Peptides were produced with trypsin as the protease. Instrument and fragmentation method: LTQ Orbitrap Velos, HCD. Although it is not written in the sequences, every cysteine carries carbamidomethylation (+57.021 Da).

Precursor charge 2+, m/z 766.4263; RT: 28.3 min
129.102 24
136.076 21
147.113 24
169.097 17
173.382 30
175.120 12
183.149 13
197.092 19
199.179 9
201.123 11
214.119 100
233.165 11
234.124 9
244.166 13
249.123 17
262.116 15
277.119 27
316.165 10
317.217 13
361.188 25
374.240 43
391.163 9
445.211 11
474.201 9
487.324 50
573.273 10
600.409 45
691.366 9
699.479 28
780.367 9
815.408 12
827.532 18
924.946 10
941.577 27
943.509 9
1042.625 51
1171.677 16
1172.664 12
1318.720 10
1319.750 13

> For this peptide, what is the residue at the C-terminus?
Lysine, K.

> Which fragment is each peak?
147.113 (y1 +K) | 317.217 (y3 +GI) | 374.240 (y4 +G) | 487.324 (y5 +L) | 600.409 (y6 +I) | 699.479 (y7 +V) | 1042.625 (y10 +NQT) | 1171.677 (y11 +E) | 214.119 (b2 +VN) | 361.188 (b3 +F) | 129.102 (y1-H2O) | 197.092 (b2-NH3) | 201.123 (int TV) | 234.124 (int NF-CO) | 249.123 (int FE-CO) | 262.116 (int NF) | 277.119 (int FE) | 391.163 (int NFE)

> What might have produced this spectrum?
VNFENQTVILGGIK, high

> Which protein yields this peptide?
glutamine--fructose-6-phosphate transaminase (isomerizing) (A0A8R2FB12), residues 355 to 368 (other genes whose proteins hold it: 1).

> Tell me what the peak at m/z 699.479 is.
You are looking at y7 at m/z 699.479, which corresponds to the last 7 residues (VILGGIK), charge 1+.

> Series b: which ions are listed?
b2 and b3.